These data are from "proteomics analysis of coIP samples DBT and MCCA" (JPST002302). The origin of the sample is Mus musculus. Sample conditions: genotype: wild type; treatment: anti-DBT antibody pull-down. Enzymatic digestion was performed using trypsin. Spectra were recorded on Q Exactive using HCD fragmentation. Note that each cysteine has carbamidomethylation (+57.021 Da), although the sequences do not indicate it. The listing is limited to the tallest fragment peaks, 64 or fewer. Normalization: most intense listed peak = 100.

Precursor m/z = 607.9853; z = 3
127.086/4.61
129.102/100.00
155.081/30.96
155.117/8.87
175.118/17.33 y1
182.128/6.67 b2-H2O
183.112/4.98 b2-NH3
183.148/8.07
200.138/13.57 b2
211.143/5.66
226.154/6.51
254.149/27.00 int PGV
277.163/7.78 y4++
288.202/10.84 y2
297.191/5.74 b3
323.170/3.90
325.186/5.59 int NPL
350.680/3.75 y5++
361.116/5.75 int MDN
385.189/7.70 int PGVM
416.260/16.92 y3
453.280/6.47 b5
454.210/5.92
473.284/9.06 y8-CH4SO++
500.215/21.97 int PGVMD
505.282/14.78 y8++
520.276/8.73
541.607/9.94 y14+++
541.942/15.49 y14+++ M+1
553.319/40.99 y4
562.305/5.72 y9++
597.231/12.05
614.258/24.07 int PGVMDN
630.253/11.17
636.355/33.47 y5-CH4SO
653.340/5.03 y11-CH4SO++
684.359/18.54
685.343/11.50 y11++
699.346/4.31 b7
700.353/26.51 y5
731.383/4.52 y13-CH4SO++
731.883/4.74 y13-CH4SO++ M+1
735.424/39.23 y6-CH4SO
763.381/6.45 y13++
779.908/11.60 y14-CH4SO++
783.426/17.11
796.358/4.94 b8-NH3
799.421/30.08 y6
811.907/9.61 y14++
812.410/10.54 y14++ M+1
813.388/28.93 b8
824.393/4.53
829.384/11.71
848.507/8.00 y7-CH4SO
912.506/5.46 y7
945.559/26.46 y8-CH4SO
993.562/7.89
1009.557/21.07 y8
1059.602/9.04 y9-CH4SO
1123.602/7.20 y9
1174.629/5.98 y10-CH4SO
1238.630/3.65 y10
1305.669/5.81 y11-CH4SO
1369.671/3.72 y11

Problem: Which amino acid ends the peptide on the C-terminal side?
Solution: Arginine [R].

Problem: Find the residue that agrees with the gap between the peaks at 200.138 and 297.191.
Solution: The match is proline (P): gap 97.053, residue mass 97.053.

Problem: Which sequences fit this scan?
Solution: {"KAPGVMDNPLVM[Oxidation]HQLR": "99%"}